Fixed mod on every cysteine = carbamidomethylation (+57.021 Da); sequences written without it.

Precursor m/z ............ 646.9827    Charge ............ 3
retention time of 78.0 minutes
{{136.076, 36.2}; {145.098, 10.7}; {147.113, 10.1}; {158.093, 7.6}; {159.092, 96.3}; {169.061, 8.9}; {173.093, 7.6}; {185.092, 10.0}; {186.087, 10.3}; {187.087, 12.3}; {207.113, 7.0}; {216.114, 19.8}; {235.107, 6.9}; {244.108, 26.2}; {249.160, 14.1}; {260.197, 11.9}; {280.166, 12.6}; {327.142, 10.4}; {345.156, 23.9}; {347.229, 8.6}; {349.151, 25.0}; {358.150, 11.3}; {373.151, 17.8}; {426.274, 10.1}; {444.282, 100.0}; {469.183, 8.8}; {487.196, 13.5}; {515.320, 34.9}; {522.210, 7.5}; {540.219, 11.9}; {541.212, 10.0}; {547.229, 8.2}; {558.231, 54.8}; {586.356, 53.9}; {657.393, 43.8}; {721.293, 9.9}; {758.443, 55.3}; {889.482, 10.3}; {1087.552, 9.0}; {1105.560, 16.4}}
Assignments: 147.113 y1+, 260.197 y2+, 347.229 y3+, 444.282 y4+, 515.320 y5+, 586.356 y6+, 657.393 y7+, 758.443 y8+, 889.482 y9+, 1105.560 y11+, 373.151 b3+, 487.196 b4+, 558.231 b5+, 721.293 b6+, 426.274 y4-H2O+, 249.160 y5-H2O++, 1087.552 y11-H2O+, 169.061 b2-H2O+, 469.183 b4-H2O+, 540.219 b5-H2O+, 345.156 a3+, 145.098 internal-TA-CO, 158.093 internal-NA-CO, 173.093 internal-TA, 185.092 internal-PS, 186.087 internal-NA, 207.113 internal-AY-CO, 216.114 internal-GW-CO, 235.107 internal-AY, 244.108 internal-GW, 349.151 internal-NAY, 358.150 internal-GWN, 136.076 imm(Y), 159.092 imm(W)
Call: (+42.01)-SGWNAYIDTMTAAAPSIK
How sure: high, 99%
Not ruled out: none
Calculated mass: 1937.9193 Da
Precursor error: +3.6 ppm
Explained intensity: 93%
Cleavages seen: 14 of 17
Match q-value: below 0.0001
Precursor neutral mass: 1937.926 Da
Order not shown by the fragments: S1-W3, D8-T9

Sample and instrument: Cleaved with trypsin. Precursors were fragmented using HCD.